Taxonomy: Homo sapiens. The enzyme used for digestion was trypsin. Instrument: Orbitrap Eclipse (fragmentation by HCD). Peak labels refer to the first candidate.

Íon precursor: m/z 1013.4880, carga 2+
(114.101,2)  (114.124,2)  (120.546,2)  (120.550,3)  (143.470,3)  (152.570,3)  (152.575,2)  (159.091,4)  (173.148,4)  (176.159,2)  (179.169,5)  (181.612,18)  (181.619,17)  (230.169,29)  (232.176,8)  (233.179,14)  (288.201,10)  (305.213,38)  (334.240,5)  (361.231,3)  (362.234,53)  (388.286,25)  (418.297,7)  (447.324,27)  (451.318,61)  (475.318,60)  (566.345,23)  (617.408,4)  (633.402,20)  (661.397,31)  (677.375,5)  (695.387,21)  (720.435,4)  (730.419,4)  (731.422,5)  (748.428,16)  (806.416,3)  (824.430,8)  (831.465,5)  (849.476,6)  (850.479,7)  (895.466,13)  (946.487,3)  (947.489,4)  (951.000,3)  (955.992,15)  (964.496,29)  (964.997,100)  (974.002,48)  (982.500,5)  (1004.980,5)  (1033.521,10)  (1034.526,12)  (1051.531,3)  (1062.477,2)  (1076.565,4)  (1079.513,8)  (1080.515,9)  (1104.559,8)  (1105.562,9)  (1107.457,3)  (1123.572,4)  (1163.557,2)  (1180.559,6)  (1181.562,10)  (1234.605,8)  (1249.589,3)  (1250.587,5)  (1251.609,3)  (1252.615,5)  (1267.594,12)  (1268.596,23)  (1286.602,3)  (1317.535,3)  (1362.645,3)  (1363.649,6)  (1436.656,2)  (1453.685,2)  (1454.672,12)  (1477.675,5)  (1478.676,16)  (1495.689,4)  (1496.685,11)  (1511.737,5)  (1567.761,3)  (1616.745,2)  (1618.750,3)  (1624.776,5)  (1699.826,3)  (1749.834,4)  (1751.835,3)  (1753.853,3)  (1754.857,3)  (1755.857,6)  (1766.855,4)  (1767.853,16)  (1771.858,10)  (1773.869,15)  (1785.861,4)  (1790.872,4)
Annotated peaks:
y1: 451.318
y2: 566.345
y3: 695.387
y4: 824.430
y5: 895.466
b1: 362.234
b2: 475.318
b3: 661.397
b4: 748.428
b5: 849.476
b6: 964.496
y3-H2O: 677.375
y4-H2O: 806.416
y7-H3PO4: 1079.513
y8-H3PO4: 1180.559
y9-H3PO4: 1267.594
b4-H2O: 730.419
b5-H2O: 831.465
b6-H2O: 946.487
b7-H3PO4: 1033.521
b8-H3PO4: 1104.559
b10-H3PO4: 1362.645
b11-H3PO4: 1477.675
a1: 334.240
a2: 447.324
a3: 633.402
a4: 720.435
imm. W: 159.091
tag ion: 305.213
b6-H2O 13C: 947.489
b7-H3PO4 13C: 1034.526
y7-H3PO4 13C: 1080.515
b8-H3PO4 13C: 1105.562
Top candidate: (+304.21)-GLWSTDS(+79.97)AEEDK(+304.21) (very strong, 98%)
Modified residues: a TMTpro tag on the N-terminus, phosphorylation on S7 and a TMTpro tag on K12
Formula: C72[13C]14H135N16[15N]4O33P
Monoisotopic mass: 2024.9589 Da
Mass error: +1.3 ppm
Cleavages seen: 11 of 11
Species: Homo sapiens
Precursor neutral mass: 2024.961 Da
Order not fixed by the main ion series: none